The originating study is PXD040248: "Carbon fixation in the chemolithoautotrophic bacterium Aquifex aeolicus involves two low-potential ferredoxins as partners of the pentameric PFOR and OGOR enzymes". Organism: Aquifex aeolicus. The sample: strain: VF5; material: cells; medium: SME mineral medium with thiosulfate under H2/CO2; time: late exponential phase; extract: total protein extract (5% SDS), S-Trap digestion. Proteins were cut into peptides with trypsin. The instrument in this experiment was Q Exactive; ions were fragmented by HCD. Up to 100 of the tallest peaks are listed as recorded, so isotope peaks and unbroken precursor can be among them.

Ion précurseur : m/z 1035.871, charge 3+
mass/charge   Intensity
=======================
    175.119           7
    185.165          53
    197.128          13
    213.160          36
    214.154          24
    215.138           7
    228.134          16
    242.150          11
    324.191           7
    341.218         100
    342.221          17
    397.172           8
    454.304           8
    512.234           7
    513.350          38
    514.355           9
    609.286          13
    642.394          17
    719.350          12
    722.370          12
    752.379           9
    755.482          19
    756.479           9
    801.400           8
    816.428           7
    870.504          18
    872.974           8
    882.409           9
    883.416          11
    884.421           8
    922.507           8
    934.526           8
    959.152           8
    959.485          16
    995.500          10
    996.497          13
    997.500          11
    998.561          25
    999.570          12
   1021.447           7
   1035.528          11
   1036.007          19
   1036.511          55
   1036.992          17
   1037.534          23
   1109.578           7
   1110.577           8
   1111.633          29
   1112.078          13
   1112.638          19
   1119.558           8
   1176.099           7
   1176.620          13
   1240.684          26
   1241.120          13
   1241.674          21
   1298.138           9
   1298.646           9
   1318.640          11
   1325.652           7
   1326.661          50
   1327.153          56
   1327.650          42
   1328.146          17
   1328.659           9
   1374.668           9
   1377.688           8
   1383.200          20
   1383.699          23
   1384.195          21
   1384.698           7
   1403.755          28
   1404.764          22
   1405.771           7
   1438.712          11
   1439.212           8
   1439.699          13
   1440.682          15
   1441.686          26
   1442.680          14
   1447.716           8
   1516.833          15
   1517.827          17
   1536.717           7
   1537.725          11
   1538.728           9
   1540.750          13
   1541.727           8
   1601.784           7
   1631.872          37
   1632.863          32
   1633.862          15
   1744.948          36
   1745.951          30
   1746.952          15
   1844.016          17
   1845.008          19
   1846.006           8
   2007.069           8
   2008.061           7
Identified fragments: b3 341.218 | y22++ M+1 1327.153 | a2 185.165 | y22++ 1326.661 | y22++ M+2 1327.650 | y4 513.350 | y13 1631.872 | y14 1744.948 | b2 213.160 | y13 M+1 1632.863 | y14 M+1 1745.951 | y9 1111.633 | y11 1403.755 | y10 1240.684 | y8 998.561 | int QI-CO 214.154 | y23++ M+1 1383.699 | y11 M+1 1404.764 | y23++ M+2 1384.195 | y23++ 1383.200 | y9 M+1 1112.638 | y15 M+1 1845.008 | y6 755.482 | y7 870.504 | y5 642.394 | b3 M+1 342.221 | y12 M+1 1517.827 | y22++ M+3 1328.146 | y15 1844.016 | int VQ 228.134 | y12 1516.833 | y14 M+2 1746.952 | y13 M+2 1633.862 | y8 M+1 999.570 | y24-NH3++ 1438.712 | int QI 242.150 | y21++ 1298.138 | y23-NH3++ 1374.668 | y21++ M+1 1298.646 | y4 M+1 514.355 | y6 M+1 756.479 | y15 M+2 1846.006 | y16 2007.069 | y24-NH3++ M+1 1439.212 | y15++ 922.507 | y14++ 872.974 | b4 454.304 | y11 M+2 1405.771 | b3-NH3 324.191 | y16 M+1 2008.061 | y19++ 1176.099 | y23++ M+3 1384.698 | y13++ 816.428
Shortlist:
* LVQIGDEENTYVIDLYEIQDIEPLRK | high
PTMs: none; Elemental formula: C139H221N33O47; Bond coverage: 18 of 25; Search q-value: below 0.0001; Source protein: DNA polymerase I (polA, O67779); Species: Aquifex aeolicus; Neutral mass: 3104.591 Da; Stretches of unproven order: L1-V2, D6-E7, E8-T10, P23-K26